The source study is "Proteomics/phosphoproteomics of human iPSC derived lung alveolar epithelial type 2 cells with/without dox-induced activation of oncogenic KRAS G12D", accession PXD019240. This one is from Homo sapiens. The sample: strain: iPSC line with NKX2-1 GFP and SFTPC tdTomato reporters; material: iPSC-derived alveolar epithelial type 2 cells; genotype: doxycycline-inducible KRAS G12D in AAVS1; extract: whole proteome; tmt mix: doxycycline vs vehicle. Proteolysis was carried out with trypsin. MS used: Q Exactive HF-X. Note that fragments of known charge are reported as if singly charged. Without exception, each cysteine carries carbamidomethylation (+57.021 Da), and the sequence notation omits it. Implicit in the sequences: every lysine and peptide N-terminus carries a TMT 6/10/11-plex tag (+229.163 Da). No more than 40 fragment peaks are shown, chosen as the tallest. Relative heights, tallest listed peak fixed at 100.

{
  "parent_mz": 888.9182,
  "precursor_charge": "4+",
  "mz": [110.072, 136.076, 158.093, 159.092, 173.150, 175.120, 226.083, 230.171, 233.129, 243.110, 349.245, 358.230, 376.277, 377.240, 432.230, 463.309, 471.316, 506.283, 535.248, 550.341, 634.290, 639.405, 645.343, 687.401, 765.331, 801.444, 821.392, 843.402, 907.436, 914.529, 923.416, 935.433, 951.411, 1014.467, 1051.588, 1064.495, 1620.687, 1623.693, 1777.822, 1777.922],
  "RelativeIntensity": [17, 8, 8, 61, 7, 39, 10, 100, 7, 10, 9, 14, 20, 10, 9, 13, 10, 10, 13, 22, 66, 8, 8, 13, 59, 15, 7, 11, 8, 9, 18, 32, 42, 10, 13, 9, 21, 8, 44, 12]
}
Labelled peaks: y1 +K at 376.277, y2 +S at 463.309, y3 +S at 550.341, y4 +H at 687.401, y5 +N at 801.444, y6 +L at 914.529, y7 +H at 1051.588, b2 +SD at 432.230, b4 +SD at 634.290, b5 +M at 765.331, b6 +W at 951.411, b7 +I at 1064.495, a6 at 923.416, internal-NQ at 243.110, imm(H) at 110.072, imm(W) at 159.092, cleaved tag at 230.171
What it could be:
1. SDSDMWINQSSSLDSSTSSQEHLNHSSK: fairly confident, 90%
PTMs: only the fixed ones
Chemical formula: C140[13C]8H232N40[15N]2O57S
Explained intensity: 61%
Backbone bonds with an ion: 12 of 27
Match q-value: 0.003
Taxon: Homo sapiens
Observed mass: 3551.644 Da